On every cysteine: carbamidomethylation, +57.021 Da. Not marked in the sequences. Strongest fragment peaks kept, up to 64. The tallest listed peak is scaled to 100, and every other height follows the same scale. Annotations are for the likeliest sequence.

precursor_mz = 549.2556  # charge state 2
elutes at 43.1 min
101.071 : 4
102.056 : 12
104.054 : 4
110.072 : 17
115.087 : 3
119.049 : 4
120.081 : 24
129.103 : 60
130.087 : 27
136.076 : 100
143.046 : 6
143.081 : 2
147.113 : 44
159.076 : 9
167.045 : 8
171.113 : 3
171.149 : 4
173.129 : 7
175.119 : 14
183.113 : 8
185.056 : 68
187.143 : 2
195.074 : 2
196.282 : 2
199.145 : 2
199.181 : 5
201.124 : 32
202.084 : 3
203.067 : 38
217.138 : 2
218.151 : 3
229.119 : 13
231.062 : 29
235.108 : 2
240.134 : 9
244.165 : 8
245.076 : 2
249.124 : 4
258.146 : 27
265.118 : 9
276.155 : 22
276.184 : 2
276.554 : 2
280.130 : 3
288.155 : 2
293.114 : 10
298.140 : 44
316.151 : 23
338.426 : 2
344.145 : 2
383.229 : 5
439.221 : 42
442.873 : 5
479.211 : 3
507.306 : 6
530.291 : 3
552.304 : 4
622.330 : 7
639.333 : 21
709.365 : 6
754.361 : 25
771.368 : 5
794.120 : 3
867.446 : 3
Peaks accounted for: 147.113 = y1+, 276.155 = y2+, 439.221 = y3+, 552.304 = y4+, 639.333 = y5+, 754.361 = y6+, 867.446 = y7+, 231.062 = b2+, 344.145 = b3+, 129.103 = y1-H2O+, 130.087 = y1-NH3+, 258.146 = y2-H2O+, 203.067 = a2+, 316.151 = a3+, 173.129 = internal-SI-CO, 183.113 = internal-SI-H2O, 201.124 = internal-SI, 229.119 = internal-DL, 265.118 = internal-YE-CO, 293.114 = internal-YE, 479.211 = internal-DSIY, 102.056 = imm E, 136.076 = imm Y
Sequences that fit:
1. DDLDSIYEK [99%]
Modified residues: none; Formula: C47H72N10O20; Calculated monoisotopic mass: 1096.4924 Da; Mass error: +3.8 ppm; Matched intensity: 64%; Cleavages seen: 7 of 8; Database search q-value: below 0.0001; From protein: ParB/RepB/Spo0J family partition protein (parB, A0A0B7GWC7); Protein positions: 291-299

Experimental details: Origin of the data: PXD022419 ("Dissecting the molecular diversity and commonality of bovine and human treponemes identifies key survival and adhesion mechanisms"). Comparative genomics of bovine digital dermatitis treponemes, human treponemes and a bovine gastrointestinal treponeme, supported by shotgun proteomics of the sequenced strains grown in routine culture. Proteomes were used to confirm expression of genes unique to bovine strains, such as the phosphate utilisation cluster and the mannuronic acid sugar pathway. Sample conditions: material: cell pellet. The proteins had been digested by trypsin. The instrument used was Q Exactive.